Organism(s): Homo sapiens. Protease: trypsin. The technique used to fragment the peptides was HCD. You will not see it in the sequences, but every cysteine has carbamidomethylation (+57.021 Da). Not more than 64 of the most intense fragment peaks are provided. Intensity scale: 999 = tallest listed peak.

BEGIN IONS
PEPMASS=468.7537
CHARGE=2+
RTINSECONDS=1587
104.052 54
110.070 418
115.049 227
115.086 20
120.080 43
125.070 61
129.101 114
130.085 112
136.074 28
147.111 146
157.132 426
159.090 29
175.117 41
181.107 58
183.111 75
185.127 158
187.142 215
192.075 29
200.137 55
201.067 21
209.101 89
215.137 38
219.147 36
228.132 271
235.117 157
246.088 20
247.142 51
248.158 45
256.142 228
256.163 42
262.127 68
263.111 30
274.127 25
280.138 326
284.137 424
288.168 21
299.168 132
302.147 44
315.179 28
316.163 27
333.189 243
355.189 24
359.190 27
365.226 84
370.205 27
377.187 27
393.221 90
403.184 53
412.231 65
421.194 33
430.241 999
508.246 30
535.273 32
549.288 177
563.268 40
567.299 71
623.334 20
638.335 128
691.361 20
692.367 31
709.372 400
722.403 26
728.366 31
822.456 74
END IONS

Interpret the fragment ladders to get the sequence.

The precursor has m/z 468.7537 and charge 2+, which gives a neutral mass of 935.493 Da.

y series from the C-terminal end, starting value H2O + H+ (19.018):
y1 147.111: +128.093 = K
y2 333.189: +186.078 = W
y3 430.241: +97.052 = P
y4 567.299: +137.058 = H
y5 638.335: +71.036 = A
y6 709.372: +71.037 = A
y7 822.456: +113.084 = L/I
Between the last y ion and the whole peptide (MH+): 114.04 = possibly N, or G + G

With a proton (1.007) as the starting point, the b ladder from the N-terminus reads:
b ion 115.049: +114.042 = possibly N, or G + G
b ion 228.132: +113.083 = L/I
b ion 299.168: +71.036 = A
b ion 370.205: +71.037 = A

These steps get as far as [114.042]LAAHPWK, leaving the gaps open. L is written for L/I.

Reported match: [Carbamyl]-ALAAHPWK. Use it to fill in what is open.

[Carbamyl]-A weighs 114.043, for the gap of 114.042.
Calculated mass 935.498 Da; observed 935.493 Da.

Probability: 0.99
Annotation:
y3 430.24
internal LA-CO 157.13
internal PW 284.14
immonium H 110.07
y6 709.37
internal AAH 280.14
b2 228.13
y2 333.19
internal PW-CO 256.14
b1 115.05
y4-H2O 549.29
internal LA 185.13
internal HP 235.12
y1 147.11
b3 299.17
y5 638.34
y1-H2O 129.10
y1-NH3 130.09
internal LAAH 393.22
internal AH 209.10
y7 822.46
y4 567.30
y3-H2O 412.23
internal AH-CO 181.11
a2 200.14
internal LAA 256.16
internal HPW 421.19
immonium W 159.09
y2-H2O 315.18
y2-NH3 316.16
b4 370.21
internal AAHP 377.19
y6++ 355.19